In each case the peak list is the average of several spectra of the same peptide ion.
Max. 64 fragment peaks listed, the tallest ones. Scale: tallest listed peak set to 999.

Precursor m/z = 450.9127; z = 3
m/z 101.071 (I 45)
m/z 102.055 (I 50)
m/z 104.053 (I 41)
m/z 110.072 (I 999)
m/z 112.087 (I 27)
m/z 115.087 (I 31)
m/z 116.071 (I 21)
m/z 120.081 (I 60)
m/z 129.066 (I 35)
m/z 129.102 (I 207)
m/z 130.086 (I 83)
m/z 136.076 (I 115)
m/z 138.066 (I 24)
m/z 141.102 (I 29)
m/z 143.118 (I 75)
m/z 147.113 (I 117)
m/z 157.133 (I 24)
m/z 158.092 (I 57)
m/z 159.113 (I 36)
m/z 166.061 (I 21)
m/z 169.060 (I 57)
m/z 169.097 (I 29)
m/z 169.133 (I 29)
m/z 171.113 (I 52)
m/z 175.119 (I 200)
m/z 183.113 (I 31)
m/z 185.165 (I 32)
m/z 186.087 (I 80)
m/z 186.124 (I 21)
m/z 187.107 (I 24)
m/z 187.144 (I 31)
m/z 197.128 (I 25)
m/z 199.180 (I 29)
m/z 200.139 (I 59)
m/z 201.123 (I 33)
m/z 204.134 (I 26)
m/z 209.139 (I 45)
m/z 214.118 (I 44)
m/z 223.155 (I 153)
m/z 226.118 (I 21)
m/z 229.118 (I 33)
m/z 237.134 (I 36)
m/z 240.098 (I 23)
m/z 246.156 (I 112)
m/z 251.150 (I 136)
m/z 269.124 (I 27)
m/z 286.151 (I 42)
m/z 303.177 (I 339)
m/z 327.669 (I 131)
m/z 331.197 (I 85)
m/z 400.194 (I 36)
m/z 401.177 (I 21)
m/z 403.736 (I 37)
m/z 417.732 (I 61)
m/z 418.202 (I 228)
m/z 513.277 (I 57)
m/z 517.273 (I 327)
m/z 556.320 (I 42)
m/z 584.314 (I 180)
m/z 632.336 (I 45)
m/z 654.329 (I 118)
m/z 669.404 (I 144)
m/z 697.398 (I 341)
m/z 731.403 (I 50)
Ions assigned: 175.119 is y1 +R | 246.156 is y2 +A | 303.177 is y3 +G | 418.202 is y4 +D | 517.273 is y5 +V | 654.329 is y6 +H | 327.669 is y6^2 | 286.151 is b2 +ER | 400.194 is b3 +N | 513.277 is b4 +L | 584.314 is b5 +A | 697.398 is b6 +L | 417.732 is b7^2 +H | 158.092 is y1-NH3 | 401.177 is y4-NH3 | 269.124 is b2-NH3 | 102.055 is a1 | 556.320 is a5 | 669.404 is a6 | 101.071 is internal-GA-CO | 129.066 is internal-GA | 209.139 is internal-HV-CO | 223.155 is internal-LH-CO | 237.134 is internal-HV | 251.150 is internal-LH | 110.072 is immonium H | 112.087 is immonium R-NH3
Best candidate: ERNLALHVDGAR [confident]
Calculated monoisotopic mass: 1349.7164 Da | Intensity explained: 69% | Bonds covered: 10 of 11 | Protein's organism: Escherichia coli | Order not shown by the fragments: E1-R2

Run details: The sample analysed here came from Escherichia coli. Dissociation method: HCD.